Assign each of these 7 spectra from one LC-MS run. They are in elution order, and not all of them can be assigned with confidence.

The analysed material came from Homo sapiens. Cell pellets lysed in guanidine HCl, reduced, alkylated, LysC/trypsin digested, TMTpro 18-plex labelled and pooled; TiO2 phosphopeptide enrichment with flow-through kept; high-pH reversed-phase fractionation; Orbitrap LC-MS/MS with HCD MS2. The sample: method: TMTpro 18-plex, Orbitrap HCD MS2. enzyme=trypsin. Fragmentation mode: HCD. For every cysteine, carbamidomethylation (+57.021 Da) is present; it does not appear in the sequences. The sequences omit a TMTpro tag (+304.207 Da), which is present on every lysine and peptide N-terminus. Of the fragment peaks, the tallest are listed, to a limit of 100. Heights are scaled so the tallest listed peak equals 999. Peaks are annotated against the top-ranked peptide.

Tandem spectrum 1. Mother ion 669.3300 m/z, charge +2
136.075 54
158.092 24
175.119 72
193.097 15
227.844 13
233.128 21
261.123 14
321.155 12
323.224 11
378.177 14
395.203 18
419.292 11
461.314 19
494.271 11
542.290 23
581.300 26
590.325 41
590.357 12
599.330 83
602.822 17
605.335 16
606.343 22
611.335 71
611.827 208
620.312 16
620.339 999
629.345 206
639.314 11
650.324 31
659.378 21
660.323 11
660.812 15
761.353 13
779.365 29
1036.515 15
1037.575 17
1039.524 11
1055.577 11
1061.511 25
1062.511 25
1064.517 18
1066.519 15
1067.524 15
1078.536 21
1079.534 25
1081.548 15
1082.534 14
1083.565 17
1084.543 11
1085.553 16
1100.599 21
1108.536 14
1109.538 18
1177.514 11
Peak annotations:
  136.08 imm. Y
  158.09 y1-NH3
  175.12 y1
  321.16 y2-NH3
  378.18 y3-NH3
  395.20 y3
  461.31 b1
  494.27 y4
  581.30 y5
  590.36 b2
  620.34 prec-H3PO4++
  650.32 y6-H3PO4
  659.38 b3-H3PO4
  660.32 prec-H2O++
  660.81 prec-NH3++
  779.37 y7-H3PO4
Top candidate: RES[Phospho]SVGYR
Certainty: 95%
Chemical formula: C47[13C]7H90N15[15N]2O20P
Residues whose order the peaks leave open: G6-Y7

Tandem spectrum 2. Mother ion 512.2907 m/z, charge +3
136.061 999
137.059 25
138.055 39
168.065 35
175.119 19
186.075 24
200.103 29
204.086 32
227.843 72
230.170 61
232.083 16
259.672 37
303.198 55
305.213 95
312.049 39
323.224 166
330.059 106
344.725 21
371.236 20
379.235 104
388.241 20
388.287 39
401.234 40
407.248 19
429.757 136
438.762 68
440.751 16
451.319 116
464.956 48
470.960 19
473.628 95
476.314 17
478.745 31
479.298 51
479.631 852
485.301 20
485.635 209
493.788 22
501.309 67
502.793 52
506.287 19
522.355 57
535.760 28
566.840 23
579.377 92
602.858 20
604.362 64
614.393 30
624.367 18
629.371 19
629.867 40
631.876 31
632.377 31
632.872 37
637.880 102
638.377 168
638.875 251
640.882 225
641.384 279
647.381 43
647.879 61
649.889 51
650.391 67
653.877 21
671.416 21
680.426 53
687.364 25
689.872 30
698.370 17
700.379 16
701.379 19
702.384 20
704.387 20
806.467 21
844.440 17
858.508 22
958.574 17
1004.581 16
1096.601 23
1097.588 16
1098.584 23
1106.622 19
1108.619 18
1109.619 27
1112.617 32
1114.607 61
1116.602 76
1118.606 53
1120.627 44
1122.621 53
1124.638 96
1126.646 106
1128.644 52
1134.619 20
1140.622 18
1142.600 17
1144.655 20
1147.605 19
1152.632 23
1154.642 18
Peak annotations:
  259.67 b2++
  305.21 whole tag
  344.73 b4++
  379.24 b5-H3PO4++
  429.76 b6-H3PO4++
  451.32 y1
  478.75 b6++
  479.63 prec-H3PO4+++
  493.79 b8-H3PO4++
  501.31 b2-NH3
  506.29 prec-H2O+++
  522.36 y2
  579.38 y3
  614.39 b3-NH3
  671.42 b4-NH3
  680.43 y4
  806.47 y6-H3PO4
  858.51 b6-H3PO4
Top candidate: GRLGS[Phospho]TGAK
Certainty: 98%
Chemical formula: C50[13C]14H114N15[15N]4O21P
Residues whose order the peaks leave open: G1-R2, L3-G4

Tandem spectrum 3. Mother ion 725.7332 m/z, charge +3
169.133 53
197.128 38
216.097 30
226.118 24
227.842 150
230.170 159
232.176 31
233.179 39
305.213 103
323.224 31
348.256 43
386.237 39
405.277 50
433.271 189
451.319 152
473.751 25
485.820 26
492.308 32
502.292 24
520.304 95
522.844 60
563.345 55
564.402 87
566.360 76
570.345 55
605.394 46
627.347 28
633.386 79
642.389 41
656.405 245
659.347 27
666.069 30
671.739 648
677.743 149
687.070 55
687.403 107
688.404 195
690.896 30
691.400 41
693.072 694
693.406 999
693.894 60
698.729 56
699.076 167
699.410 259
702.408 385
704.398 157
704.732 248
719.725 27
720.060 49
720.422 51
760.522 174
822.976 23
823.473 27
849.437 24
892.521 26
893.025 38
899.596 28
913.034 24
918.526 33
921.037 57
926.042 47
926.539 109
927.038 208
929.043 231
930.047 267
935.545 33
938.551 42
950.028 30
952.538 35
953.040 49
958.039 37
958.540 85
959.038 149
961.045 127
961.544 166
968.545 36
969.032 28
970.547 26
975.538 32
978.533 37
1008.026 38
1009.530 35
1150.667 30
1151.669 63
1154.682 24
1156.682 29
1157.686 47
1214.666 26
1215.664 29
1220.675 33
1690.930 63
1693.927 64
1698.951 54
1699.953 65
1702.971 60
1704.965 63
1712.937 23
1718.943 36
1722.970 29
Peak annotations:
  305.21 whole tag
  405.28 a1
  433.27 b1
  451.32 y1
  492.31 a2
  502.29 b2-H2O
  520.30 b2
  522.84 y6++
  564.40 y2
  566.36 y7++
  605.39 a3
  633.39 b3
  656.41 y9-CH4SO++
  659.35 b9-H3PO4++
  688.40 y9++
  693.07 prec-H3PO4+++
  693.41 prec-H3PO4+++ iso1
  702.41 b4-H3PO4
  704.40 prec-CH4SO+++
  704.73 prec-CH4SO+++ iso1
  719.73 prec-H2O+++
  720.06 prec-NH3+++
  760.52 y4
  822.98 y12-H3PO4++
  823.47 y12-H3PO4++ iso1
  899.60 y5-NH3
Top candidate: QSLS[Phospho]PM[Oxidation]SQRPVLK
Certainty: 99%
Chemical formula: C79[13C]14H162N21[15N]4O29PS
Residues whose order the peaks leave open: P5-M6, Q8-R9, P10-V11

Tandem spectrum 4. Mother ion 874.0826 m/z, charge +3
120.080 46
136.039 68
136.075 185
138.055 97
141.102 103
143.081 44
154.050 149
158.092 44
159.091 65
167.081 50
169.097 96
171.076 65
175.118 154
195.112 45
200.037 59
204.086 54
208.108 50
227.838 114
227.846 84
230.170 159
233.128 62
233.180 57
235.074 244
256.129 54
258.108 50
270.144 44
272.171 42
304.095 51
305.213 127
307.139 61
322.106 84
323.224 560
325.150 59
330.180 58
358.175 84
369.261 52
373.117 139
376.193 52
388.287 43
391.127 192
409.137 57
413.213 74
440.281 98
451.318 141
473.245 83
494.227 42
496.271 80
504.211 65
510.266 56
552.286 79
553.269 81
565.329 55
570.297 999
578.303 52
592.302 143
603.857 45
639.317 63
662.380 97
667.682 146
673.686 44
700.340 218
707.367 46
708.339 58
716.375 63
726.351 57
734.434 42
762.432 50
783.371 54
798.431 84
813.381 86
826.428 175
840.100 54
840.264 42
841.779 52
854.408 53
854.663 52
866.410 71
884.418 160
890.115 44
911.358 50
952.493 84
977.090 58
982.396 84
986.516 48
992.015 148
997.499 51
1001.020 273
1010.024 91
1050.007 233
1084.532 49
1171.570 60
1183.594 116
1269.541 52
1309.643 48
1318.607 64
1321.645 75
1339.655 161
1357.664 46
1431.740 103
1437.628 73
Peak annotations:
  136.08 imm. Y
  158.09 y1-NH3
  175.12 y1
  256.13 internal PAS
  304.10 internal M[Oxidation]SS-H2O
  305.21 whole tag
  322.11 internal M[Oxidation]SS
  358.18 internal PPY
  376.19 y4
  473.25 y5
  552.29 y6-H2O
  553.27 y6-NH3
  570.30 y6
  639.32 y7-H3PO4
  726.35 y8-H3PO4
  762.43 b5-CH4SO
  798.43 a5
  813.38 y9-H3PO4
  826.43 b5
  884.42 y10-H3PO4
  911.36 y9
  982.40 y10
  997.50 y11-H3PO4
  1084.53 y12-H3PO4
  1171.57 y13-H3PO4
  1183.59 b8
  1269.54 y13
  1339.66 y15-H3PO4
  1437.63 y15
Top candidate: SM[Oxidation]SSIPPYPASSLASSS[Phospho]PPGSGR
Certainty: 95%
Chemical formula: C102[13C]7H176N27[15N]2O41PS
Residues whose order the peaks leave open: S1-I5, P6-Y8, P9-A10, S11-L13, S15-S17, G20-G22

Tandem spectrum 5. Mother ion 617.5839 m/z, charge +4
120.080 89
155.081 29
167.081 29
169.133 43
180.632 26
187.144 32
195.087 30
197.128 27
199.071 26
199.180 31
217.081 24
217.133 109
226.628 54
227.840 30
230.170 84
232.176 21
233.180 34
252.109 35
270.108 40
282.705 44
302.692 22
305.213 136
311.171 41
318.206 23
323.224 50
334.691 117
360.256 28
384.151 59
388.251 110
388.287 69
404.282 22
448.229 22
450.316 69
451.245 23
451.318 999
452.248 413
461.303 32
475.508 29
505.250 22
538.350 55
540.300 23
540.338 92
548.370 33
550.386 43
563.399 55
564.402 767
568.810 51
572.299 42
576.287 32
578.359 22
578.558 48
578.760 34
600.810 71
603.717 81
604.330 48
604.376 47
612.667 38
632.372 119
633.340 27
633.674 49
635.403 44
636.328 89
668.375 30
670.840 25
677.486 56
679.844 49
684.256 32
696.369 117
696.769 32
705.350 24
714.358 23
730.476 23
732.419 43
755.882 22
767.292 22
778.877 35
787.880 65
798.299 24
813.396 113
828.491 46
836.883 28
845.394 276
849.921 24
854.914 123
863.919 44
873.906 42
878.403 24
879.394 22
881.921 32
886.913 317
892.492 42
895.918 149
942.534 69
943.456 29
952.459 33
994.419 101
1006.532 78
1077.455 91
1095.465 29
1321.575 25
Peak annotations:
  120.08 imm. F
  169.13 internal PV-CO
  195.09 internal HG
  197.13 internal PV
  199.07 internal SE-H2O
  217.08 internal SE
  252.11 internal NH
  282.71 y2++
  305.21 whole tag
  311.17 internal PVN
  448.23 internal PVNH
  451.32 y1
  452.25 b1
  505.25 internal PVNHG
  564.40 y2
  572.30 b7++
  576.29 internal PVNHGA
  600.81 b8++
  632.37 b3-CH4SO
  636.33 b9++
  668.38 a3
  670.84 b10-H2O++
  677.49 y3
  679.84 b10++
  696.37 b3
  714.36 b11-H2O++
  778.88 b12-H2O++
  787.88 b12++
  828.49 b5-CH4SO
  836.88 b13-NH3++
  845.39 b13++
  886.91 b14-H2O++
  892.49 b5
  895.92 b14++
  942.53 b6-CH4SO
  943.46 b15-H2O++
  952.46 b15++
  1006.53 b6
Top candidate: M[Oxidation]PFPVNHGASSEDTLLK
Certainty: 99%
Chemical formula: C97[13C]14H177N23[15N]4O33S
Residues whose order the peaks leave open: P2-F3, P4-V5, S11-E12

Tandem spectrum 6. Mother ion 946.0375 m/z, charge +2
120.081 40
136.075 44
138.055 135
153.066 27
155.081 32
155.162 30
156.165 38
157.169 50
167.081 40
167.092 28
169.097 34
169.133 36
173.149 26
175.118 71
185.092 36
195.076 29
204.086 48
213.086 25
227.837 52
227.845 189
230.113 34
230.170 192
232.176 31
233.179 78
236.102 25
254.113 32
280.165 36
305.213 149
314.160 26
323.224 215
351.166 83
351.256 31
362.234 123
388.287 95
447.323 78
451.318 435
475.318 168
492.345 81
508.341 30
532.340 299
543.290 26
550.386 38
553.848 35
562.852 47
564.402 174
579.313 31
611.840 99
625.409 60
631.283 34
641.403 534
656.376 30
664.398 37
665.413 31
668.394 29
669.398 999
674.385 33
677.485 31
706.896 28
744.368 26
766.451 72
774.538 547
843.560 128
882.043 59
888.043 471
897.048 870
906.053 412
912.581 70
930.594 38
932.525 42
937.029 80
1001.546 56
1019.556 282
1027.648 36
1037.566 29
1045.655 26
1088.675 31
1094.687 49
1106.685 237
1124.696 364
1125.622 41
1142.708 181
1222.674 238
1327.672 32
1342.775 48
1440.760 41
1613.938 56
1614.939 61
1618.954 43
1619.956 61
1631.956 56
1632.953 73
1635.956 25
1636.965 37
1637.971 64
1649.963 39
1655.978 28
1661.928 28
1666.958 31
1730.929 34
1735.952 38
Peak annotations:
  167.08 internal PS-H2O
  185.09 internal PS
  305.21 whole tag
  362.23 b1
  447.32 a2
  451.32 y1
  475.32 b2
  532.34 b3
  562.85 y8-H3PO4++
  564.40 y2
  611.84 y8++
  641.40 a4
  669.40 b4
  677.49 y3
  766.45 b5
  774.54 y4
  843.56 y5-H3PO4
  897.05 prec-H3PO4++
  930.59 y6-H3PO4
  932.53 b7-H2O
  937.03 prec-H2O++
  1019.56 b8-H3PO4
  1027.65 y7-H3PO4
  1124.70 y8-H3PO4
  1125.62 y7
  1222.67 y8
  1327.67 b10
  1342.78 b11-H3PO4
  1440.76 b11
Top candidate: GLGHPPSS[Phospho]PLLK
Certainty: 95%
Chemical formula: C71[13C]14H142N17[15N]4O24P
Residues whose order the peaks leave open: P6-S8

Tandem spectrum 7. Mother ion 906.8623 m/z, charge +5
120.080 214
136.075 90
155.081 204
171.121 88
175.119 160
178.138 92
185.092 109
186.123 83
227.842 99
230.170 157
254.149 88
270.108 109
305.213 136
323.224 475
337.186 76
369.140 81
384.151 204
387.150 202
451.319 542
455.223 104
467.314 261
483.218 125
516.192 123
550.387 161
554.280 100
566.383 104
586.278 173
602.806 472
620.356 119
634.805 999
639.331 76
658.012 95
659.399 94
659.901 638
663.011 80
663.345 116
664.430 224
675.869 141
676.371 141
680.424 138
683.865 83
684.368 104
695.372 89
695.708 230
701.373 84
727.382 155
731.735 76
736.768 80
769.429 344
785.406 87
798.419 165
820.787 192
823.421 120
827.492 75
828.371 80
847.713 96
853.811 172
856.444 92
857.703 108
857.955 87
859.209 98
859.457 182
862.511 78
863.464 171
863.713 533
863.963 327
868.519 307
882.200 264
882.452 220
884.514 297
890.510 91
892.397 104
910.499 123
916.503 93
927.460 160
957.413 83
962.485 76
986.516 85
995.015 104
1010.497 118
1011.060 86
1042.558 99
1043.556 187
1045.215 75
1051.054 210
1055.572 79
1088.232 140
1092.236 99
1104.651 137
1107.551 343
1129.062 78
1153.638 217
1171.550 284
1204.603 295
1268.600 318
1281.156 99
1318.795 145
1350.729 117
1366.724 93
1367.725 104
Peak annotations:
  175.12 y1
  254.15 internal PGV
  305.21 whole tag
  387.15 internal PSSD
  516.19 internal PSSDE
  554.28 y10-CH4SO++
  586.28 y10++
  602.81 y11-CH4SO++
  634.81 y11++
  659.90 b7-H3PO4++
  676.37 internal PPRDLP
  727.38 y6
  731.74 b14+++
  769.43 b15+++
  798.42 y7
  820.79 b17+++
  853.81 b18+++
  892.40 y16++
  916.50 b20+++
  927.46 y8
  1010.50 y9-CH4SO
  1045.22 b24+++
  1088.23 b25+++
  1104.65 b15-H3PO4++
  1107.55 y10-CH4SO
  1153.64 b15++
  1171.55 y10
  1204.60 y11-CH4SO
  1268.60 y11
  1318.80 b7-H3PO4
Top candidate: NS[Phospho]PVTKTPPRDLPTIPGVTSPSSDEPPM[Oxidation]EASQSHLR
Certainty: 75%
Alternatives: NSPVTKT[Phospho]PPRDLPTIPGVTSPSSDEPPM[Oxidation]EASQSHLR, 10%
The fragments leave the site open.